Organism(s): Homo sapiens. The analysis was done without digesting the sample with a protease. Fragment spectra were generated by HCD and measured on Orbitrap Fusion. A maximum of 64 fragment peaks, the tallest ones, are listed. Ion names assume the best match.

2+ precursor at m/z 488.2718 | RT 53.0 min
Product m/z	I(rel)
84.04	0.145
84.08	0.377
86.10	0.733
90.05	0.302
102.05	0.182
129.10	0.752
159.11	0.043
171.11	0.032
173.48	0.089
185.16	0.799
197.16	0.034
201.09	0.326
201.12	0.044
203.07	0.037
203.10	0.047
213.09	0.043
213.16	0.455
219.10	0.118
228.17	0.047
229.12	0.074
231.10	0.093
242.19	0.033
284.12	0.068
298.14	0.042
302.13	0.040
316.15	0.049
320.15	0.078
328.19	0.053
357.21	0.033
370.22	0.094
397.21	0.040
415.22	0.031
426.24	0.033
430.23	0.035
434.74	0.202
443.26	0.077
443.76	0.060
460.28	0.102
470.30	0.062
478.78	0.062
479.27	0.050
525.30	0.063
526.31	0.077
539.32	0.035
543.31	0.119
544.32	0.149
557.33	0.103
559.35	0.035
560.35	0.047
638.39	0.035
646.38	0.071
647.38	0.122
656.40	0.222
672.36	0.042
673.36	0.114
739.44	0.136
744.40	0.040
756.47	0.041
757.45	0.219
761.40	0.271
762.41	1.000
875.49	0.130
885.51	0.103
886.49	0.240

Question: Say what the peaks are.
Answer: y1 +A 90.05, y2 +E 219.10, y3 +T 320.15, b2 +KL 242.19, b3 +D 357.21, b4 +L 470.30, b5 +S 557.33, b6 +V 656.40, b7 +T 757.45, b8 +E 886.49, y2-H2O 201.09, y3-H2O 302.13, b5-H2O 539.32, b6-H2O 638.39, b7-H2O 739.44, b7-H2O²⁺ 370.22, b8-H2O²⁺ 434.74, int. DLS-H2O 298.14, int. DLS 316.15, imm E-H2O 84.04, imm K-NH3 84.08, imm L/I 86.10, imm E 102.05

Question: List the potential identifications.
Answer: KLDLSVTEA
Estimated confidence: 0.99
Probably co-isolated: VLDSVKLEA, charge 2, m/z 487.28; its peaks: b2 213.16, b3 328.19, b4 415.22, y4 460.28, y5 559.35, y6 646.38, y7 761.40